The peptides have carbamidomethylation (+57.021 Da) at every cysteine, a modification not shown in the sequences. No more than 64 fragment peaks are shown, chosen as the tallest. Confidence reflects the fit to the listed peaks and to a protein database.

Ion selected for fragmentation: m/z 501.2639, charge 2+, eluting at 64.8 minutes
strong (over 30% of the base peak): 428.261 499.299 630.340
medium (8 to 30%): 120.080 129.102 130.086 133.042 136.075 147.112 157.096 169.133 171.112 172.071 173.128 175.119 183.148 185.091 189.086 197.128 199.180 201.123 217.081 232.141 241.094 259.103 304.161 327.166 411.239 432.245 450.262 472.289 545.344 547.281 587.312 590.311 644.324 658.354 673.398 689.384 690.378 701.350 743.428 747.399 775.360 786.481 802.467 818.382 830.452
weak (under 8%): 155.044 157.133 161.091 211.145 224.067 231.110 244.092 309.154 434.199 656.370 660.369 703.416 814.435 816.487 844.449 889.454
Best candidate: GNSLMAPVGR 0.99
PTMs: none
Chemical formula: C41H72N14O13S
Calculated mass: 1000.5124 Da
Mass error: +0.8 ppm
Matched intensity: 38%
Protein match: Multiple myeloma tumor-associated protein 2 (MMTAG2, Q9BU76)
Position in protein: 32-41
Taxon: Homo sapiens
Cleavage: one end was not made by the enzyme
Residues whose order the peaks leave open: G1-N2, P7-V8
Ion assignments: y1 175.119, y2 232.141, y4 428.261, y5 499.299, y6 630.340, y7 743.428, y8 830.452, b2 172.071, b3 259.103, y4-NH3 411.239, b2-NH3 155.044, b3-H2O 241.094, a3 231.110

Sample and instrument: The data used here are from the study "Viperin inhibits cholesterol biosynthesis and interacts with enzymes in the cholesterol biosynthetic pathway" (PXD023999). Derived from Homo sapiens. Experimental condition: strain: HEK293T; material: cells; genotype: 3x-FLAG-viperin overexpression; treatment: anti-FLAG pull-down; extract: anti-FLAG immunoprecipitation. The digest was prepared with trypsin. Mass spectrometer: Orbitrap Fusion. Fragmentation method: HCD.